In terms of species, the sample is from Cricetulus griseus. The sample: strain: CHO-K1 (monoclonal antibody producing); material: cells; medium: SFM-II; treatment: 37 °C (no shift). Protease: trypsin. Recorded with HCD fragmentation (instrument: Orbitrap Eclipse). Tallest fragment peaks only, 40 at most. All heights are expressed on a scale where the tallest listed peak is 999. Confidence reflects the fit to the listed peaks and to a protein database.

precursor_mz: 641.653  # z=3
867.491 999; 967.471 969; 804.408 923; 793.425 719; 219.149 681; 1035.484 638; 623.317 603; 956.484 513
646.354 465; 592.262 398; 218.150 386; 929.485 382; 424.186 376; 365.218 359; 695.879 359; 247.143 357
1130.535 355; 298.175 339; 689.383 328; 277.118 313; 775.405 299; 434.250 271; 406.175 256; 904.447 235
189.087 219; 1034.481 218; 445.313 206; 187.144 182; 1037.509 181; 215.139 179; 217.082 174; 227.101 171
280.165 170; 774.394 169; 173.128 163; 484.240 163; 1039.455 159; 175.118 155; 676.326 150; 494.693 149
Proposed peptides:
- KFLQEFYYDDELGKK | good, 90%
Modified residues: none
Formula: C91H131N19O27
Calculated mass: 1921.9462 Da
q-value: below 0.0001
Protein: DNA replication licensing factor MCM7 (Mcm7, A0A8C2MVH8)
Species: Cricetulus griseus
Neutral mass: 1921.937 Da
Marked peaks: 445.313 is y4+; 484.240 is y8++; 646.354 is b5+; 689.383 is y6+; 775.405 is b6-H2O+; 793.425 is b6+; 804.408 is y7+; 956.484 is b7+; 967.471 is y8+; 1130.535 is y9+